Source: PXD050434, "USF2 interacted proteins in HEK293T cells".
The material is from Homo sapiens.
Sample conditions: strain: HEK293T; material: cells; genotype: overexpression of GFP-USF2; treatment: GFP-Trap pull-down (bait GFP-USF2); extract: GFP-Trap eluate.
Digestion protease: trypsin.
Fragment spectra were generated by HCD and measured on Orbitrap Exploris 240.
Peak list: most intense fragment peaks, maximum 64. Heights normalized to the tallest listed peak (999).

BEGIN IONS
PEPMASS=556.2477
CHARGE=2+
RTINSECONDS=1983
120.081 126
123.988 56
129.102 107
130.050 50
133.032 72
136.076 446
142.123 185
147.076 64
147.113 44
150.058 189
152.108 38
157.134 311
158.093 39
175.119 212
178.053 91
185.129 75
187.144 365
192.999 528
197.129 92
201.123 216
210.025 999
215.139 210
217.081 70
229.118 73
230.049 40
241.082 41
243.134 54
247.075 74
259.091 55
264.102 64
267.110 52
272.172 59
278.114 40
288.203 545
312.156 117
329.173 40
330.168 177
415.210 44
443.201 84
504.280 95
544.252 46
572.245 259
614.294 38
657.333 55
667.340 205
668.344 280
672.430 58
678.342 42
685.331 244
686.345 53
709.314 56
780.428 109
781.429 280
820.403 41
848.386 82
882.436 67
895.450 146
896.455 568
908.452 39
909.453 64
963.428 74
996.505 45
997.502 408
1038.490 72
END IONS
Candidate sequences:
* ASFHELYNM (confidence 75%)
Fragment assignments:
mz,ion
120.081,F immonium
136.076,Y immonium
150.058,y1
247.075,y2-NH3
264.102,y2
415.210,a4
443.201,b4
544.252,a5
572.245,b5
657.333,a6
685.331,b6
820.403,a7
848.386,b7